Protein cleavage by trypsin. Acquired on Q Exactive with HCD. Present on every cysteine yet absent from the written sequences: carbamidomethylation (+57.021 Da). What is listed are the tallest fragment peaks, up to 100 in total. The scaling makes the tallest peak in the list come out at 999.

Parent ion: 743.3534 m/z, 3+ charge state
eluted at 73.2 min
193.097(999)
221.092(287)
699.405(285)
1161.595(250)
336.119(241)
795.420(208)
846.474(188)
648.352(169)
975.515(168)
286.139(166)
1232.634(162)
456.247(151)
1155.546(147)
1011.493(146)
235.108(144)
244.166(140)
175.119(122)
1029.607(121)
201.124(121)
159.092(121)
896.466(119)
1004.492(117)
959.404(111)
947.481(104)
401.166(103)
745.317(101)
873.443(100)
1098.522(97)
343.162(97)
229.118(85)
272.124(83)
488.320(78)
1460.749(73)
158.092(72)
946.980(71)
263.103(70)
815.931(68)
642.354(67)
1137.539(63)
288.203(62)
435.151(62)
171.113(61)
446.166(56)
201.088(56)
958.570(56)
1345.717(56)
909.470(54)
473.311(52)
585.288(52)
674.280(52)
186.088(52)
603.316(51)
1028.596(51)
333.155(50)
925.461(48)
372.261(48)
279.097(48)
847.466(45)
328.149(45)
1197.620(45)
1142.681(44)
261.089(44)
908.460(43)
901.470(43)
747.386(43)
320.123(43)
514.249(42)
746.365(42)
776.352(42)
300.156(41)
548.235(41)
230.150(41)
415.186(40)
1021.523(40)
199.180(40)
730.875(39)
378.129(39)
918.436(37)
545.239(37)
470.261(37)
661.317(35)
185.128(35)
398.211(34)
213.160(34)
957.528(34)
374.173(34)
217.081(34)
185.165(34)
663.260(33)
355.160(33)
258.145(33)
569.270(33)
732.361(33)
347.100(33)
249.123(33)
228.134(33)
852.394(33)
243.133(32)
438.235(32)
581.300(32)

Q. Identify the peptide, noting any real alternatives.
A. GYDFDGLDLAWEFPETKPK - confident

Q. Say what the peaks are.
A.
159.092 immonium W
171.113 GL internal
185.128 LA internal
193.097 a2
201.124 LD-CO internal
221.092 b2
229.118 LD internal
230.150 TK internal
235.108 DF-CO internal
244.166 y2
263.103 DF internal
279.097 YD internal
286.139 DGL internal
300.156 DLA internal
320.123 FDG internal
328.149 PET internal
336.119 b3
372.261 y3
374.173 EFP internal
378.129 DFD internal
401.166 DGLD internal
435.151 DFDG internal
456.247 PETK internal
473.311 y4
581.300 y9^2
699.405 y6
730.875 y12^2
815.931 y14^2
846.474 y7
873.443 y15^2
946.980 y16^2
947.481 y16^2 M+1
975.515 y8
1004.492 y17^2
1161.595 y9
1232.634 y10
1345.717 y11
1460.749 y12